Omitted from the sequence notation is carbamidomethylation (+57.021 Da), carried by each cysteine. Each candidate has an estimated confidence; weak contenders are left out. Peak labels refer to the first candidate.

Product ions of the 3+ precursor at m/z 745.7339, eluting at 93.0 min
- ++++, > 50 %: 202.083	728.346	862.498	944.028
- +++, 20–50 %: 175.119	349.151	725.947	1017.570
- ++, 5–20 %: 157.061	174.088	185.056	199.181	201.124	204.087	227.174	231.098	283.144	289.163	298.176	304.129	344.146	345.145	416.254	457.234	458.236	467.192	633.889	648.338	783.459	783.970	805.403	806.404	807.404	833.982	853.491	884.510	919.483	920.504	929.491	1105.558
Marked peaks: 862.498 -> y16++; 202.083 -> b2+; 944.028 -> y17++; 175.119 -> y1+; 1017.570 -> y18++; 725.947 -> y13++; 349.151 -> b3+; 199.181 -> int. IL-CO; 833.982 -> y15++; 783.459 -> y14++; 185.056 -> b2-NH3+; 227.174 -> int. IL; 853.491 -> y16-H2O++; 633.889 -> y11++; 174.088 -> a2+
Top hit: SNFYGTDAILLRPTQIQAAR (prob. 0.90)
Modified residues: none; Molecular formula: C99H159N29O30; Calculated monoisotopic mass: 2234.1808 Da; Precursor error: -0.4 ppm; Intensity explained: 59%; Backbone bonds with an ion: 8 of 19; From protein: carnitine O-palmitoyltransferase (101737109, A0A8R2AIX3); Position in protein: 252-271; Peptide ends: one end was not made by the enzyme

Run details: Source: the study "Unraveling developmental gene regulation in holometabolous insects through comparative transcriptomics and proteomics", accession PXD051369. Derived from Bombyx mori. Sample details: material: whole animal; time: egg, freshly laid (white); stage: egg. The digestion used trypsin. Acquired on Orbitrap Exploris 480 with HCD.